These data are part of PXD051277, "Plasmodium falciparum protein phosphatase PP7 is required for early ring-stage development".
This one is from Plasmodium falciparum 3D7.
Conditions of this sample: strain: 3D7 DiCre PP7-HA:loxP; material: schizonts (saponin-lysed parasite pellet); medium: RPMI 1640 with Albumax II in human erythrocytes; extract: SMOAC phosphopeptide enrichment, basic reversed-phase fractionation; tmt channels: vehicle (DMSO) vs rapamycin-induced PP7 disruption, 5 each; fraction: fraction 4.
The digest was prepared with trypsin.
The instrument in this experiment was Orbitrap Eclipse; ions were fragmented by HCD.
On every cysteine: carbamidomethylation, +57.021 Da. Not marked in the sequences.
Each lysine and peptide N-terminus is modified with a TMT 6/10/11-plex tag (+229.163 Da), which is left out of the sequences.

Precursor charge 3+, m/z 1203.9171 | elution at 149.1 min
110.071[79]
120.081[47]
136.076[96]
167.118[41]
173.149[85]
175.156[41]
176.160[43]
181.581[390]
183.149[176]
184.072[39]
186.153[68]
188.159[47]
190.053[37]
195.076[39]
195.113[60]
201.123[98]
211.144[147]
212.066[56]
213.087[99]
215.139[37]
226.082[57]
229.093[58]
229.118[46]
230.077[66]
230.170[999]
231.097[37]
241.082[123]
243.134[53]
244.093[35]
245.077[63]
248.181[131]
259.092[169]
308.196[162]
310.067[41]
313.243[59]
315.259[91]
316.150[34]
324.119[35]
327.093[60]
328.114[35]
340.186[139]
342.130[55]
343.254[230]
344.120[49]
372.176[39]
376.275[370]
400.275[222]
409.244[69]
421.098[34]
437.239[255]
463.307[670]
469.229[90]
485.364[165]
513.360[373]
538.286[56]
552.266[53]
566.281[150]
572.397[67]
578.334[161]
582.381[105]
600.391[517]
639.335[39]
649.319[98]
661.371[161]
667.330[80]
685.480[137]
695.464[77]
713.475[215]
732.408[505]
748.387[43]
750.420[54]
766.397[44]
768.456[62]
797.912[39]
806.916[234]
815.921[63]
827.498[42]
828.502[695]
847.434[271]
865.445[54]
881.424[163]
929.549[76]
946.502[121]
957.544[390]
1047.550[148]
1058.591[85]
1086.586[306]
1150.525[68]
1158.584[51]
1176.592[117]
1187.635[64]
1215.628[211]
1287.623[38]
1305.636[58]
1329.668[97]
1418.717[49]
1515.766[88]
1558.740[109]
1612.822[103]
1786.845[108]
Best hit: LGLSIDEEENNDIDLPPLEETVDAT[Phospho]DSK (firm, 99%)
Formula: C145[13C]8H248N33[15N]2O62P
Calculated mass: 3608.7276 Da
Precursor error: +0.5 ppm
Cleavages seen: 15 of 27
Source protein: Heat shock protein 90 (PF3D7_0708400, Q8IC05)
Measured neutral mass: 3608.729 Da
Residues whose order the peaks leave open: N11-D12, I13-D14, L15-T25
Annotated peaks: y1 = 376.275, y2 = 463.307, y3 = 578.334, b1 = 343.254, b2 = 400.275, b3 = 513.360, b4 = 600.391, b5 = 713.475, b6 = 828.502, b7 = 957.544, b8 = 1086.586, b9 = 1215.628, b10 = 1329.668, b12 = 1558.740, b14 = 1786.845, y4-H3PO4 = 661.371, y5-H3PO4 = 732.408, y6-H3PO4 = 847.434, y7-H3PO4 = 946.502, y8-H3PO4 = 1047.550, y9-H3PO4 = 1176.592, y10-H3PO4 = 1305.636, y11-H3PO4 = 1418.717, y12-H3PO4 = 1515.766, y13-H3PO4 = 1612.822, y13-H3PO4^2+ = 806.916, b4-H2O = 582.381, b5-H2O = 695.464, a1 = 315.259, a3 = 485.364, a4 = 572.397, a5 = 685.480, a7 = 929.549, a8 = 1058.591, a9 = 1187.635, internal PP-CO = 167.118, internal LP-CO = 183.149, internal PP = 195.113, internal LS = 201.123, internal LP = 211.144, internal ET-H2O = 213.087, internal LE-CO = 215.139, internal EN-H2O = 226.082, internal NN = 229.093, internal ID = 229.118, internal ND = 230.077, internal ET = 231.097, internal EE-H2O = 241.082, internal LE = 243.134, internal EN = 244.093, internal DE = 245.077, internal EE = 259.092, internal LPP = 308.196, internal SID = 316.150, internal PLE = 340.186, internal NND = 344.120, internal LEE = 372.176, internal PPLE = 437.239, internal PLEE = 469.229, internal PPLEE = 566.281, internal PPLEET = 667.330, whole tag = 230.170